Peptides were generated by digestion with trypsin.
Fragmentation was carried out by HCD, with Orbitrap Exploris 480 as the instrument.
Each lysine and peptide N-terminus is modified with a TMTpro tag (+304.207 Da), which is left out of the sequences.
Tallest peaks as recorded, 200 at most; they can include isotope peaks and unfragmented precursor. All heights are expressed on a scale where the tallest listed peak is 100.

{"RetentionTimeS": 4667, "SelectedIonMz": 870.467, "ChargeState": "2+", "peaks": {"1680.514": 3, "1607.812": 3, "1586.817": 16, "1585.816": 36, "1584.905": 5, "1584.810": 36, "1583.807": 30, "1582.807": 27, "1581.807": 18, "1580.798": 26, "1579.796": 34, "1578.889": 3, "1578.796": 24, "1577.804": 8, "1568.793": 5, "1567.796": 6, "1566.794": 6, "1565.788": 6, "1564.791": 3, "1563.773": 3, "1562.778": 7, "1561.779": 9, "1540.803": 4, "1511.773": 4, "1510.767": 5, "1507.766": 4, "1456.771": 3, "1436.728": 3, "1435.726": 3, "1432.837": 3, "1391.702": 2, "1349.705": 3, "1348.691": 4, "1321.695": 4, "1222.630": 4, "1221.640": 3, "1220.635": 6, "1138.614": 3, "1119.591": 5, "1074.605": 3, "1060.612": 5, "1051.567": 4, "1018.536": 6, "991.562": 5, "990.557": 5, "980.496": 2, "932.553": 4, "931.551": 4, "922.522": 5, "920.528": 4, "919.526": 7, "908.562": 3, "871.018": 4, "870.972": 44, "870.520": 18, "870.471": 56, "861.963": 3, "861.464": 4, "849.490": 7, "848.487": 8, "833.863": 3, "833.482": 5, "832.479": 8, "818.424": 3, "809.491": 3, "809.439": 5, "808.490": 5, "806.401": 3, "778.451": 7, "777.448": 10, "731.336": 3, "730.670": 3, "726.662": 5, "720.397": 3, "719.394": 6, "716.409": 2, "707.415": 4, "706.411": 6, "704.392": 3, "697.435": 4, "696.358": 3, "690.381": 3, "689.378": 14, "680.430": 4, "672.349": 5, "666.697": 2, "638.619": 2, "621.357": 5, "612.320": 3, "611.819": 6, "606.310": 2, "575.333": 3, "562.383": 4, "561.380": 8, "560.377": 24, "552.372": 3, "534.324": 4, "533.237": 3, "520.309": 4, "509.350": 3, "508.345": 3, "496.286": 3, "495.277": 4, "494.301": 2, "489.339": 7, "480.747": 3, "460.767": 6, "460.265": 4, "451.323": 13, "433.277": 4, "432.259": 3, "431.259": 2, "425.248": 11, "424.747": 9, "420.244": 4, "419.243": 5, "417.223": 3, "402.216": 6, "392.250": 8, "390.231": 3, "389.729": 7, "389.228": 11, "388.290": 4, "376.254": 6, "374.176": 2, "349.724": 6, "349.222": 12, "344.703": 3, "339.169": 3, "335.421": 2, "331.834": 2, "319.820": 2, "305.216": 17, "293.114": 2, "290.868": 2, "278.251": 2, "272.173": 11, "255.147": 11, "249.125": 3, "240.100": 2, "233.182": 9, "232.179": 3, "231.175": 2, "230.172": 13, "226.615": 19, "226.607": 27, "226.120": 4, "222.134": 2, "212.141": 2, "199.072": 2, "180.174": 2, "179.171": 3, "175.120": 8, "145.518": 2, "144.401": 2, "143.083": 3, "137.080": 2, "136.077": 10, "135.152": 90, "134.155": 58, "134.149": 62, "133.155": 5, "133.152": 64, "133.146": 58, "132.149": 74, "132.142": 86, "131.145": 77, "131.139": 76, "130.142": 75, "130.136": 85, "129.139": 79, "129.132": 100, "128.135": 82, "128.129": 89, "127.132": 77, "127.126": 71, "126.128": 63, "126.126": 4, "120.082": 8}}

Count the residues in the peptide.
13 residues long.

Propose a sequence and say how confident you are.
SQTTSLENGVFPR
How sure: 0.90

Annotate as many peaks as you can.
175.120: y1 | 272.173: y2 | 419.243: y3 | 575.333: y5 | 689.378: y6 | 818.424: y7 | 1018.536: y9 | 1119.591: y10 | 1220.635: y11 | 1348.691: y12 | 392.250: b1 | 520.309: b2 | 621.357: b3 | 809.439: b5 | 922.522: b6 | 1051.567: b7 | 1222.630: b9 | 1321.695: b10 | 255.147: y2-NH3 | 402.216: y3-NH3 | 672.349: y6-NH3 | 704.392: b4-H2O | 861.464: parent-H2O++ | 870.471: parent++ | 120.082: Imm-F | 305.216: cleaved tag | 126.126: reporter ion | 126.128: reporter ion | 127.126: reporter ion | 127.132: reporter ion | 128.129: reporter ion | 128.135: reporter ion | 129.132: reporter ion | 129.139: reporter ion | 130.136: reporter ion | 130.142: reporter ion | 131.139: reporter ion | 131.145: reporter ion | 132.142: reporter ion | 132.149: reporter ion | 133.146: reporter ion | 133.152: reporter ion | 133.155: reporter ion | 134.149: reporter ion | 134.155: reporter ion | 135.152: reporter ion | 690.381: y6 isotope | 861.963: parent-H2O++ isotope | 870.972: parent++ isotope | 1221.640: y11 isotope | 1349.705: y12 isotope

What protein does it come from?
Folliculin-interacting protein 1 (Fnip1, Q68FD7), residues 292 to 304.

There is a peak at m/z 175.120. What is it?
The ion y1 gives the peak at m/z 175.120; it corresponds to the last residue (R), charge 1+.

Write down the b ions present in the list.
b1, b2, b3, b5, b6, b7, b9 and b10.

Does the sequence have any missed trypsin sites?
No missed sites.